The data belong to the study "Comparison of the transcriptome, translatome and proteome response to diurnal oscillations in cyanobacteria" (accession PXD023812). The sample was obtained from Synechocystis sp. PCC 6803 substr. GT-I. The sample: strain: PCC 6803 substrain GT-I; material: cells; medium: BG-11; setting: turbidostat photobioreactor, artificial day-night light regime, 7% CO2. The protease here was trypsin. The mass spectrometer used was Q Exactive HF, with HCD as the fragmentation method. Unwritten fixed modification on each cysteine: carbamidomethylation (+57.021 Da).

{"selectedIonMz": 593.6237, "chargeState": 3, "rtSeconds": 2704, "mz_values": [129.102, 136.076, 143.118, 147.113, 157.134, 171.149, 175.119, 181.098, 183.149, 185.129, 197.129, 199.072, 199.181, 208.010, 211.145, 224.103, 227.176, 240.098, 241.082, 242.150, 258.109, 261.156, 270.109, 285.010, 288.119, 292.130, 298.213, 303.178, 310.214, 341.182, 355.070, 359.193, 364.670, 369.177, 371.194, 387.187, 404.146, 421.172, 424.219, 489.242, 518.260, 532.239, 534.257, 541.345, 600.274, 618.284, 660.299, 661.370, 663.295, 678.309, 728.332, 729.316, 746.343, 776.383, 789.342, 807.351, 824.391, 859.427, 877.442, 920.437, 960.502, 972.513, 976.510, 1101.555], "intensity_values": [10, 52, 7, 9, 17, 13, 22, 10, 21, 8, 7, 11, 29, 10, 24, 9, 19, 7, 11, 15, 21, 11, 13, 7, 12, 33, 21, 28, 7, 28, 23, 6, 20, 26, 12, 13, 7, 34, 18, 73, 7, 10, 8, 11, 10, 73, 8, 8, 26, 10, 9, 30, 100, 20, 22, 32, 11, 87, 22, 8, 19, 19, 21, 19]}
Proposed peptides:
- ESAVYQEILQEGEQR - 99%
Molecular formula: C75H119N21O29
Calculated mass: 1777.8483 Da
Precursor mass error: +0.6 ppm
Matched intensity: 68%
Bonds covered: 10 of 14
Taxon: Synechocystis sp.
Stretches of unproven order: E1-A3, Y5-Q6, G12-E13
Peak assignments:
immonium Y: 136.076
y1: 175.119
b2-H2O: 199.072
IL-CO internal: 199.181
IL internal: 227.176
QE-H2O internal: 240.098
LQ internal: 242.150
QE internal: 258.109
b3-H2O: 270.109
b3: 288.119
YQ internal: 292.130
y2: 303.178
a4: 359.193
y6-H2O²⁺: 364.670
b4-H2O: 369.177
QEI internal: 371.194
b4: 387.187
YQE internal: 421.172
y4: 489.242
b5-H2O: 532.239
YQEI internal: 534.257
y5-H2O: 600.274
y5: 618.284
b6-H2O: 660.299
b6: 678.309
y6-H2O: 728.332
y6-NH3: 729.316
y6: 746.343
b7-H2O: 789.342
b7: 807.351
y7: 859.427
b8: 920.437
y8: 972.513
y9: 1101.555